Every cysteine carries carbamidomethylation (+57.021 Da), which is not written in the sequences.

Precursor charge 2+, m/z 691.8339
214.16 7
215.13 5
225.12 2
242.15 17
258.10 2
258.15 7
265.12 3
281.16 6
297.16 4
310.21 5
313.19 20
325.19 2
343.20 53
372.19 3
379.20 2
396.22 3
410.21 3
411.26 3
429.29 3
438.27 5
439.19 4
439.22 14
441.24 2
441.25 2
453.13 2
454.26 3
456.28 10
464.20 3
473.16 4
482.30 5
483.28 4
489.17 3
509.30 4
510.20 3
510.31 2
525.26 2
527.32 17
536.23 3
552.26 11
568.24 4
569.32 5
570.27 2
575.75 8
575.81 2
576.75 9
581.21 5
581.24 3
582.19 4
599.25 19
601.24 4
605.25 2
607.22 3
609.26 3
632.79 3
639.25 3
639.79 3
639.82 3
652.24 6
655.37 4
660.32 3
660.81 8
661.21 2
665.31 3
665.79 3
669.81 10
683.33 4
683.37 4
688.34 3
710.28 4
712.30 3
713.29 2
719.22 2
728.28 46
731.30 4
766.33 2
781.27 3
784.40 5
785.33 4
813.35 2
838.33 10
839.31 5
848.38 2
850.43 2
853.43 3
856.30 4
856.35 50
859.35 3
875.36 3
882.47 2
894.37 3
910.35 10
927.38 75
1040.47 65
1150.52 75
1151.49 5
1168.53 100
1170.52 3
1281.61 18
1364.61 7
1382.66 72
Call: TLQLAQECYEK (prob. 99%)
Mods: only the fixed ones; Molecular formula: C59H95N15O21S; Error: -1.1 ppm; Explained intensity: 71%; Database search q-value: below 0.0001; From protein: DNA topoisomerase (Amuc_0898, B2UQJ6); Stretches of unproven order: Y9-K11
Identified fragments:
| m/z | ion |
|---|---|
| 439.22 | y3+ |
| 599.25 | y4+ |
| 728.28 | y5+ |
| 856.35 | y6+ |
| 927.38 | y7+ |
| 464.20 | y7++ |
| 1040.47 | y8+ |
| 1168.53 | y9+ |
| 1281.61 | y10+ |
| 343.20 | b3+ |
| 456.28 | b4+ |
| 527.32 | b5+ |
| 655.37 | b6+ |
| 581.24 | y4-H2O+ |
| 710.28 | y5-H2O+ |
| 838.33 | y6-H2O+ |
| 910.35 | y7-NH3+ |
| 1150.52 | y9-H2O+ |
| 1151.49 | y9-NH3+ |
| 632.79 | y10-NH3++ |
| 325.19 | b3-H2O+ |
| 438.27 | b4-H2O+ |
| 509.30 | b5-H2O+ |
| 1382.66 | parent+ |
| 214.16 | int(LQ-CO) |
| 242.15 | int(LQ) |
| 441.24 | int(QLAQ) |
| 489.17 | int(AQEC) |
| 582.19 | int(ECYE) |

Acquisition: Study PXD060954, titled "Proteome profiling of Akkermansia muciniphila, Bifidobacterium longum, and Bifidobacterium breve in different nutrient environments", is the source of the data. The sample originates from Akkermansia muciniphila ATCC BAA-835. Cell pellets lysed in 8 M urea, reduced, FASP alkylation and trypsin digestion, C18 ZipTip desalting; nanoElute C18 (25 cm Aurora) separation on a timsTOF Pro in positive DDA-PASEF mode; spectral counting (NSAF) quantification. Sample conditions: strain: ATCC BAA-835; treatment: monoculture; medium: BHI base medium; material: cell pellet; time: 24 h. The sample was digested using trypsin. The instrument used was timsTOF Pro.